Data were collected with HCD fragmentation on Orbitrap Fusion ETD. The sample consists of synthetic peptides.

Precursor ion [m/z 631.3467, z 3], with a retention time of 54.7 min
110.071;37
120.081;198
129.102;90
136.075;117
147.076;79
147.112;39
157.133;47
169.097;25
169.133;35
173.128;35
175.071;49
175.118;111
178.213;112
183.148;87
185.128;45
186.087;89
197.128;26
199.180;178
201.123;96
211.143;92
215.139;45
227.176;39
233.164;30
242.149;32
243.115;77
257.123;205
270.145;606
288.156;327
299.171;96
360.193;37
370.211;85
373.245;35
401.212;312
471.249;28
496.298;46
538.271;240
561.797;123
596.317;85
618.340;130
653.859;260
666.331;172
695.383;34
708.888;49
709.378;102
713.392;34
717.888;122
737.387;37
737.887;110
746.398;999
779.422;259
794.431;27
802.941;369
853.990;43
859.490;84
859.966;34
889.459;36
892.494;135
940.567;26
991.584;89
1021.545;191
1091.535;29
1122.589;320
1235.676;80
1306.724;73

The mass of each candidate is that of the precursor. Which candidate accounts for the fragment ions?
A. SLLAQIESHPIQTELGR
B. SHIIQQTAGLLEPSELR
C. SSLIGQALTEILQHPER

Best fit: C

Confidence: secure, 99%
Peak identities:
746.398,b14++
270.145,b3-H2O
802.941,y14++
288.156,b3
1122.589,y9
401.212,y3
653.859,y11++
779.422,y6
538.271,y4
257.123,int(GQA)
1021.545,y8
199.180,int(LI-CO)
666.331,y5
892.494,y7
618.340,y10++
561.797,y9++
717.888,y12++
175.118,y1
737.887,b14-NH3++
709.378,y12-NH3++
299.171,int(IGQ)
201.123,int(SL)
186.087,int(GQ)
370.211,int(IGQA)
1235.676,y10
147.076,a2
1306.724,y11
708.888,y12-H2O++
175.071,b2
157.133,int(AL-CO)
185.128,int(AL)
215.139,int(LT)
227.176,int(LI)
110.071,imm. H
173.128,int(SL-CO)
242.149,int(LQ)
794.431,y14-NH3++
197.128,int(LT-H2O)